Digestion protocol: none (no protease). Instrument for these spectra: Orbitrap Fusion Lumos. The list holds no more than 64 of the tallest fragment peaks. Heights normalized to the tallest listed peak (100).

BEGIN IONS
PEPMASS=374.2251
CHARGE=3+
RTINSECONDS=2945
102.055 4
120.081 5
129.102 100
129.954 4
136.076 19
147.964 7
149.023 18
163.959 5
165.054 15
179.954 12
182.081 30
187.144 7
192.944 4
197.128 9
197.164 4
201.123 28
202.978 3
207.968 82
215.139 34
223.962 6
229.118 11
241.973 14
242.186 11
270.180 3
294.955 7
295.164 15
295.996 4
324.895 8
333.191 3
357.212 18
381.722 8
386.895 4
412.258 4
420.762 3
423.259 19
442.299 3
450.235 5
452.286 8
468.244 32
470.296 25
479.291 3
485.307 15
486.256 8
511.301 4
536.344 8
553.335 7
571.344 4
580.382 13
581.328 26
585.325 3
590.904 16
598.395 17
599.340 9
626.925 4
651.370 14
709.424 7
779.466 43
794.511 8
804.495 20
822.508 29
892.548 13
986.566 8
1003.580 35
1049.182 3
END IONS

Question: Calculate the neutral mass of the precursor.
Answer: Result 1119.653 Da; calc: (m/z − 1.00728) × 3.

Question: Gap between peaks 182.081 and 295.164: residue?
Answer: Observed difference: 113.083. Matching residue: leucine or isoleucine (L/I). Residue mass: 113.084.

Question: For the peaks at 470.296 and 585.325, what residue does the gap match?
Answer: The spacing comes out at 115.029. That corresponds to aspartate (D), residue mass 115.027.

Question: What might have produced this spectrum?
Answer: VEIKDIKLY [near certain]

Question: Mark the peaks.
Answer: 102.055 immonium E, 136.076 immonium Y, 182.081 y(1), 201.123 a(2), 229.118 b(2), 295.164 y(2), 357.212 IKD internal, 381.722 y(6)-NH3 2+, 423.259 y(3), 442.299 a(4), 452.286 b(4)-H2O, 470.296 b(4), 485.307 KDIK internal, 486.256 EIKD internal, 511.301 y(8) 2+, 536.344 y(4), 585.325 b(5), 651.370 y(5), 779.466 y(6), 892.548 y(7), 1003.580 y(8)-H2O

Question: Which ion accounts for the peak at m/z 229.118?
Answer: The peak at m/z 229.118 is assigned to b(2), which represents the first 2 residues (VE), charge 1+.

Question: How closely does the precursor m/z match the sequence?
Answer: The calculated m/z equals 374.2253; accordingly, the error equals -0.4 ppm.

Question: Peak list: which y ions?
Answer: y1, y2, y3, y4, y5, y6, y7 and y8.